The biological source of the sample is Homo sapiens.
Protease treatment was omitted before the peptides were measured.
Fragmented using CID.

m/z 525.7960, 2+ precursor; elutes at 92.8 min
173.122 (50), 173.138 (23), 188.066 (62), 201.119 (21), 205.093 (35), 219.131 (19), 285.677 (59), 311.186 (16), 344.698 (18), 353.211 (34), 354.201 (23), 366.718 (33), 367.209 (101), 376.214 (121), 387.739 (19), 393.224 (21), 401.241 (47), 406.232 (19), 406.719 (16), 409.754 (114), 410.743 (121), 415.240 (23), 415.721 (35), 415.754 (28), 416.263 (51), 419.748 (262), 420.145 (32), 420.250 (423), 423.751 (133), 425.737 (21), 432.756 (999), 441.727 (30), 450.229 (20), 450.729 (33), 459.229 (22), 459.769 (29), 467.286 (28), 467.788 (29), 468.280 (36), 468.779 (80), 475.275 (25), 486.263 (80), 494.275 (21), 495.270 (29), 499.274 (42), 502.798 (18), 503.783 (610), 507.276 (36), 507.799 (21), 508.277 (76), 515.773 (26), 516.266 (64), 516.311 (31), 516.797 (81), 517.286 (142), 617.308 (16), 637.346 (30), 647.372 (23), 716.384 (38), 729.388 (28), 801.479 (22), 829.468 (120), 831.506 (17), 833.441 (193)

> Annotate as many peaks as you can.
- b5^2, 285.677
- b6^2, 367.209
- b7-NH3^2, 415.240
- b7^2, 423.751
- y6^2, 425.737
- y7^2, 475.275
- prec-H2O^2, 516.797
- prec-NH3^2, 517.286
- y4, 637.346
- b6-NH3, 716.384
- b7-NH3, 829.468
- y6-NH3, 833.441

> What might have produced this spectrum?
TVGRRYLW
Conf.: 0.99
Runners-up: n/a

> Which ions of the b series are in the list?
b5, b6 and b7.